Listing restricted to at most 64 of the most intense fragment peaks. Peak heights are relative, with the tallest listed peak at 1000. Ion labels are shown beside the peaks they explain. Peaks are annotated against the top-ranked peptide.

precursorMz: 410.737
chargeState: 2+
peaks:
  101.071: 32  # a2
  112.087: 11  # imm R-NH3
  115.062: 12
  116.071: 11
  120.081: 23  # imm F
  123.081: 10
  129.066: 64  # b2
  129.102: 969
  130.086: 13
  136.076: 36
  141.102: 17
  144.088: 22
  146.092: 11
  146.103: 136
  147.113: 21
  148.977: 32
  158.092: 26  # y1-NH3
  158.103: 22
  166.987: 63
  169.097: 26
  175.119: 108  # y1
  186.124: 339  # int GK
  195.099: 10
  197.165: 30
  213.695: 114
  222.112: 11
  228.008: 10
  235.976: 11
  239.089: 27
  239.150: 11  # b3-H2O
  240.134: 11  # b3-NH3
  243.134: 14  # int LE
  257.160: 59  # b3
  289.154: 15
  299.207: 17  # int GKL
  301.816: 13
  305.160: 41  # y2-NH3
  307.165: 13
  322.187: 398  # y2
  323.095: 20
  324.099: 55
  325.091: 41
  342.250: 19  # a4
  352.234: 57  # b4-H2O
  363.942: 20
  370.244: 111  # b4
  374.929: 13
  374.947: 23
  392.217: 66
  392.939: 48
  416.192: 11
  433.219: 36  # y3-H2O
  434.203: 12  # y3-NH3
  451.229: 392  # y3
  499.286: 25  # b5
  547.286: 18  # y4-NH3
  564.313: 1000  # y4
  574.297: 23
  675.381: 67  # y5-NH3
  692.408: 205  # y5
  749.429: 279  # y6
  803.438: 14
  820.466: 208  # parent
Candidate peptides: {"AGKLEFR": "very high, 99%"}
Mods: none; Molecular formula: C37H61N11O10; Explained intensity: 64%; Cleavages seen: 6 of 6; Neutral mass: 819.459 Da; Order taken from the database: none

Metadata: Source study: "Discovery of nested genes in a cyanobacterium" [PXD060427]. The sample was prepared from Synechocystis sp. PCC 6803. Experimental condition: strain: PCC 6803 wild type; material: cells; genotype: wild type carrying rhamnose-inducible FLAG-tagged protein plasmid; medium: CD medium, high-density cultivation; time: 24 h after rhamnose induction; extract: anti-FLAG co-immunoprecipitation eluate. Enzyme: trypsin. Measurements were performed with Q Exactive HF as the instrument. Multiply charged fragments may be listed at their singly charged m/z, since the data were charge-deconvoluted.